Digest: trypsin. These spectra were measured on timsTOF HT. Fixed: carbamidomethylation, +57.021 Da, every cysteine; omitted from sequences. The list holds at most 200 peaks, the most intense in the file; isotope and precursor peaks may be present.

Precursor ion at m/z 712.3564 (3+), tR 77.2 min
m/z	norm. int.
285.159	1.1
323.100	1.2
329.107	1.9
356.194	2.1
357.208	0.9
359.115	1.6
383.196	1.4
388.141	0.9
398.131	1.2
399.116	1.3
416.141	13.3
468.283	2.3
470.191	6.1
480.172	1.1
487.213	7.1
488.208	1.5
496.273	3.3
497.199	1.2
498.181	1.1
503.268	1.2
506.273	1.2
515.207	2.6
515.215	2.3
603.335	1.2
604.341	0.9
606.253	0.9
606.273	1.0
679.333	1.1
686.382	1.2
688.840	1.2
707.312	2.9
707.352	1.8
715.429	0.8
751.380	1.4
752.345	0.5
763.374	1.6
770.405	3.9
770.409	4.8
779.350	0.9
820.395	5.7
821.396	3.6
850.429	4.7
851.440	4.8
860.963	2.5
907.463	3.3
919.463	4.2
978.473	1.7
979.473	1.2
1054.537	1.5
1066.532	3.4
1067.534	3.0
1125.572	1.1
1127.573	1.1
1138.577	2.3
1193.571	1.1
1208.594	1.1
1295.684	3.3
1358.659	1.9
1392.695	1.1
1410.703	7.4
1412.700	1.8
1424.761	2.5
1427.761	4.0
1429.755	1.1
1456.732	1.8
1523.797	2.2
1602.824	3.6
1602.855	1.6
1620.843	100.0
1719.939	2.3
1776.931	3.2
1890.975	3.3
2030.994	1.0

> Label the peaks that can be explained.
398.13,b4-H2O
399.12,b4-NH3
416.14,b4
487.21,a5
496.27,int. PLDGI
497.20,b5-H2O
498.18,b5-NH3
515.21,b5
770.41,y6
907.46,y7
1054.54,y8
1125.57,y9
1295.68,y11
1392.70,y12-H2O
1410.70,y12
1523.80,y13
1602.82,y14-H2O
1620.84,y14
1776.93,y16
1890.98,y17

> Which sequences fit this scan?
#1 DENGVPLDGIAFHPYYTVK	very strong
Probably mixed in: NVAAFVLTQMDGR [z=2] - b4 356.19, y6 707.31, y7 820.40, y8 919.46, y9 1066.53